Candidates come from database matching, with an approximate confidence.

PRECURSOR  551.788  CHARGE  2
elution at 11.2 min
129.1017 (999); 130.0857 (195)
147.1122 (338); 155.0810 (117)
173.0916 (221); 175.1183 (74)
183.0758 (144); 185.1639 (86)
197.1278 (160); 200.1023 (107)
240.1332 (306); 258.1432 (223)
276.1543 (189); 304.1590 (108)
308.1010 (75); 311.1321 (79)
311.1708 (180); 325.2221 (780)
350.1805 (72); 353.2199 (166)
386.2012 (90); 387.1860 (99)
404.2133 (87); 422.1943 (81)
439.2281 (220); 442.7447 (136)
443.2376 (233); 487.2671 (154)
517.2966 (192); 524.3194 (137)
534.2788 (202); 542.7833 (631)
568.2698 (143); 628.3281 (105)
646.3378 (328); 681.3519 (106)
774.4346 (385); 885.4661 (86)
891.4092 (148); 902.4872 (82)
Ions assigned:
mz,ion
147.1122,y1 +K
276.1543,y2 +E
404.2133,y3 +Q
517.2966,y4 +L
646.3378,y5 +E
774.4346,y6 +K
902.4872,y7 +Q
487.2671,y8++ +A
129.1017,y1-H2O
130.0857,y1-NH3
258.1432,y2-H2O
386.2012,y3-H2O
387.1860,y3-NH3
628.3281,y5-H2O
885.4661,y7-NH3
442.7447,y7-H2O++
443.2376,y7-NH3++
183.0758,b2-H2O
311.1321,b3-H2O
439.2281,b4-H2O
568.2698,b5-H2O
681.3519,b6-H2O
173.0916,a2
542.7833,parent-H2O++
200.1023,internal AQ
Putative peptide: EAQKELQEK - near certain, 99%
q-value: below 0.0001 | Protein: U4/U6 small nuclear ribonucleoprotein Prp3 (PRPF3, O43395) | Location: 455-463 | Protein's organism: Homo sapiens | Observed mass: 1101.561 Da | Order not fixed by the main ion series: none

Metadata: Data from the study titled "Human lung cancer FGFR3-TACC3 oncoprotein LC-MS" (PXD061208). Organism of origin: Homo sapiens. The sample: strain: A549; material: cell lysate immunoprecipitate; genotype: FGFR3 overexpression; extract: anti-FLAG immunoprecipitation. Protease: trypsin. The measurements used Orbitrap Exploris 480 as the mass spectrometer and HCD for fragmentation.